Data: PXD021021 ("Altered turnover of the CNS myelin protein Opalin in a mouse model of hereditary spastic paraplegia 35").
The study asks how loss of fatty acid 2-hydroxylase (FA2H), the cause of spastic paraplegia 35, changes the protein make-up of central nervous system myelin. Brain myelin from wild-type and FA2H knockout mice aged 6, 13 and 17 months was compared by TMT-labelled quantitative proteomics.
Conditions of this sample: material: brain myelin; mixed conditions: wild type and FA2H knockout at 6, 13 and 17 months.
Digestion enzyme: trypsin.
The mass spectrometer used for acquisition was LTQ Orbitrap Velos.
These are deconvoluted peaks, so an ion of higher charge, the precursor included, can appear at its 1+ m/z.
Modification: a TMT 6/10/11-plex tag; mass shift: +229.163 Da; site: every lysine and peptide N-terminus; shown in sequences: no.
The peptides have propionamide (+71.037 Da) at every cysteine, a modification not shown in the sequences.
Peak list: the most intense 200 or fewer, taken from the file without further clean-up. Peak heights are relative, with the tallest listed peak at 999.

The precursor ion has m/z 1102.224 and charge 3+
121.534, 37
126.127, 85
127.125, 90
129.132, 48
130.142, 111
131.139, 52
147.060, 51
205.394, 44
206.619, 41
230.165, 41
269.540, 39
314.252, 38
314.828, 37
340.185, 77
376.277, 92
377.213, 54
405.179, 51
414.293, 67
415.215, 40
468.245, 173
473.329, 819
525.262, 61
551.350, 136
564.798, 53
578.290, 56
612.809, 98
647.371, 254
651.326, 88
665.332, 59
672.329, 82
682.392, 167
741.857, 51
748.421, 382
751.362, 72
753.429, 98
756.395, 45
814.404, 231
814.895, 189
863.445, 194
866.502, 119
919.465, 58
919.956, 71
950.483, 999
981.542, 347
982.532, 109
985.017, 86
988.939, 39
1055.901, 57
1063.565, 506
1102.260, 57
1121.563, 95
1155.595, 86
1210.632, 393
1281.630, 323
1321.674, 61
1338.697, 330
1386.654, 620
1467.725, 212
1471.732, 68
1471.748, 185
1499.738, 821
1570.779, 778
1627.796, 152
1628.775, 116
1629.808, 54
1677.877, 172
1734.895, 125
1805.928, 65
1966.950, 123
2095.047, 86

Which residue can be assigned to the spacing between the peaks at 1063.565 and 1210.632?
A gap of 147.067 fits phenylalanine (F), residue mass 147.068.

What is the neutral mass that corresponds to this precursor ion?
Take the m/z, subtract 1.00728, multiply what remains by 3, and you get 3303.650 Da.

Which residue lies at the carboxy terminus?
Lysine [K].

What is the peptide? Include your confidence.
#1 AIHMALDCCGIAGPLEQFISDTCPK	almost certain, 99%

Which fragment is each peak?
- tag reporter, 126.13
- tag reporter, 127.13
- tag reporter, 129.13
- tag reporter, 130.14
- tag reporter, 131.14
- int. PLE, 340.19
- y1, 376.28
- b5++, 377.21
- int. EQF, 405.18
- b2, 414.29
- int. PLEQ, 468.25
- y2, 473.33
- b3, 551.35
- b8++, 578.29
- y3, 647.37
- b4, 682.39
- y4, 748.42
- b5, 753.43
- b13++, 814.40
- y5, 863.45
- b6, 866.50
- b15++, 919.47
- y6, 950.48
- b7, 981.54
- y7, 1063.57
- b18++, 1121.56
- b8, 1155.60
- y8, 1210.63
- y9-NH3, 1321.67
- y9, 1338.70
- b10, 1386.65
- y10, 1467.73
- a11, 1471.75
- b11, 1499.74
- b12, 1570.78
- b13, 1627.80
- y12, 1677.88
- y13, 1734.90
- y14, 1805.93
- b16, 1966.95
- b17, 2095.05